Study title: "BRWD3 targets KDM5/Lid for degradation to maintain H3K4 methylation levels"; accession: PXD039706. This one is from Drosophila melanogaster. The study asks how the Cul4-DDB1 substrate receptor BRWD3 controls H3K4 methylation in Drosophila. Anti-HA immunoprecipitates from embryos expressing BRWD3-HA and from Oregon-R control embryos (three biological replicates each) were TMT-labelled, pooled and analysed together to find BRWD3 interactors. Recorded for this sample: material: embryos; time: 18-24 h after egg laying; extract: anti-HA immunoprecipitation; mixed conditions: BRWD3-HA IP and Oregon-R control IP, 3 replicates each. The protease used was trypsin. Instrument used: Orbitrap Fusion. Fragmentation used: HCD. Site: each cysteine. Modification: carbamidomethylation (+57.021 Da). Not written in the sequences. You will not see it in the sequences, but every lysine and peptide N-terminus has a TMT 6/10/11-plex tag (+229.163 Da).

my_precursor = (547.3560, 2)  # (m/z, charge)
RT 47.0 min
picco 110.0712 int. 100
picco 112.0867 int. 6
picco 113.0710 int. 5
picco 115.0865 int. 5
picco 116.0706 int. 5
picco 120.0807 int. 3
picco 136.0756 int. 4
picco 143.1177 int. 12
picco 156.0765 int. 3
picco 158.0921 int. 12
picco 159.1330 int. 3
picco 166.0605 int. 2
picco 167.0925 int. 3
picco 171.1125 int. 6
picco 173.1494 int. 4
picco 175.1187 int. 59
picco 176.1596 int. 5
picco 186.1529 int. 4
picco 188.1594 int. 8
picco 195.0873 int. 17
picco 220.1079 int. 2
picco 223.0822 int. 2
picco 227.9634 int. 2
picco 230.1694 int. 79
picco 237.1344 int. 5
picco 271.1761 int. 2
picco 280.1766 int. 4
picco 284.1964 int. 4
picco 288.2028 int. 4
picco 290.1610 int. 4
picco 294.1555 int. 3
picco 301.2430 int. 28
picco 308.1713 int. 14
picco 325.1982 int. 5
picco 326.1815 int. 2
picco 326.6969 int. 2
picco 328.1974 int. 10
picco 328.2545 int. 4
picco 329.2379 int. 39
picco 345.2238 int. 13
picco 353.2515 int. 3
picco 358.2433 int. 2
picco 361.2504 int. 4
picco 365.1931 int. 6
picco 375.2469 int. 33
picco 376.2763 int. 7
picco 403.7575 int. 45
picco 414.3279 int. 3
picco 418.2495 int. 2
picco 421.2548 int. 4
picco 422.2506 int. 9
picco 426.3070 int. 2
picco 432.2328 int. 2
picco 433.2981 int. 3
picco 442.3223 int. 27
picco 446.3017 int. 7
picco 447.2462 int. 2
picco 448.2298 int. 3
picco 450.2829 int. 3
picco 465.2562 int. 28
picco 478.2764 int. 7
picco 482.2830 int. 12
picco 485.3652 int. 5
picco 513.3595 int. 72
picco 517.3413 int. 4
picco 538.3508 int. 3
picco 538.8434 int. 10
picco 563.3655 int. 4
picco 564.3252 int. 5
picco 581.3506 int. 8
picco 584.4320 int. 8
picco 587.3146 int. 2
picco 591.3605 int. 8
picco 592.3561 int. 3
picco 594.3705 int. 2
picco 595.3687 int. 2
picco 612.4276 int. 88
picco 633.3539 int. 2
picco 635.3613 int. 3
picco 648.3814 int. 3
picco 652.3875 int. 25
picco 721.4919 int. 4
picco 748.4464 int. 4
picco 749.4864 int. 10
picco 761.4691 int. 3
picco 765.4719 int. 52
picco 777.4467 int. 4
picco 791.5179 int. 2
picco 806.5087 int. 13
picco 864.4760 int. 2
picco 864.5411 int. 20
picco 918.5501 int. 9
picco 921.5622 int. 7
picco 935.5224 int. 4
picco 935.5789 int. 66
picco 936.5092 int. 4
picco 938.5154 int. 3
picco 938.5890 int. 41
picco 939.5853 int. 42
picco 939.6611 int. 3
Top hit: VIAVHGIR
Confidence: confident, 99%
Error: +0.4 ppm
Intensity explained: 70%
Bond coverage: 7 of 7
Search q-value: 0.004
Specificity: one end was not made by the enzyme
Residues the ladder does not order: none
Fragment ions:
110.07,imm H
612.43,b4
230.17,whole tag
513.36,b3
175.12,y1
765.47,y7
403.76,b6++
329.24,b1
375.25,b5++
465.26,y4-NH3
301.24,a1
442.32,b2
652.39,y6
195.09,int(HG)
308.17,int(AVH)
806.51,b6
345.22,y3
158.09,y1-NH3
482.28,y4
143.12,int(AV-CO)
538.84,precursor-NH3++
328.20,y3-NH3
749.49,b5
581.35,y5
584.43,a4
112.09,imm R-NH3
365.19,int(AVHG)
171.11,int(AV)
485.37,a3
237.13,int(VH)
564.33,y5-NH3
748.45,y7-NH3
284.20,int(IAV)
721.49,a5
288.20,y2
421.25,int(IAVH)
294.16,int(VHG)
414.33,a2
538.35,precursor-H2O++
635.36,y6-NH3
167.09,int(HG-CO)
271.18,y2-NH3
326.70,y6++